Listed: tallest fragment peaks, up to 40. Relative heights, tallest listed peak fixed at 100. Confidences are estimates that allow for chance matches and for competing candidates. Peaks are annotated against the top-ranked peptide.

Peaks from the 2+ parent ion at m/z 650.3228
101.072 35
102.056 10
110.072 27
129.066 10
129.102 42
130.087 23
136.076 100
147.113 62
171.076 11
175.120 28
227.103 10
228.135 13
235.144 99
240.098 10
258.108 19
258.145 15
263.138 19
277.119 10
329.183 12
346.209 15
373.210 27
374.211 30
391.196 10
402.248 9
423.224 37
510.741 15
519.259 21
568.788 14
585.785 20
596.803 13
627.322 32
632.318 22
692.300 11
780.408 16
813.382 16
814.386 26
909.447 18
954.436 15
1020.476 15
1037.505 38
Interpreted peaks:
147.113	y(1)+ +K
346.209	y(3)+ +AQ
780.408	y(6)+ +YRN[Deamidated]
909.447	y(7)+ +E
1037.505	y(8)+ +Q
519.259	y(8)++
568.788	y(9)++ +V
263.138	b(2)+ +YV
391.196	b(3)+ +Q
954.436	b(7)+
129.102	y(1)-H2O+
130.087	y(1)-NH3+
258.145	y(2)-NH3+
329.183	y(3)-NH3+
1020.476	y(8)-NH3+
510.741	y(8)-NH3++
235.144	a(2)+
228.135	internal VQ
240.098	internal QE-H2O
258.108	internal QE
101.072	immonium Q
102.056	immonium E
136.076	immonium Y
Matches:
#1 YVQEYRN[Deamidated]AQK: 0.98
Chemical formula: C57H86N16O19 | Monoisotopic mass: 1298.6255 Da | Error: +4.3 ppm | Matched intensity: 65% | Cleavages seen: 6 of 9 | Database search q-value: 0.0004 | Protein: Large ribosomal subunit protein uL30 (rpl-7, O01802) | Position in protein: 53-62 | Organism: Caenorhabditis elegans

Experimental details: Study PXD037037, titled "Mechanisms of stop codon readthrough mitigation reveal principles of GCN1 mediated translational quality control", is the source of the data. Species in the dataset: Caenorhabditis elegans and Homo sapiens. Proteins were subjected to digestion with trypsin. These are HCD spectra acquired on Q Exactive HF.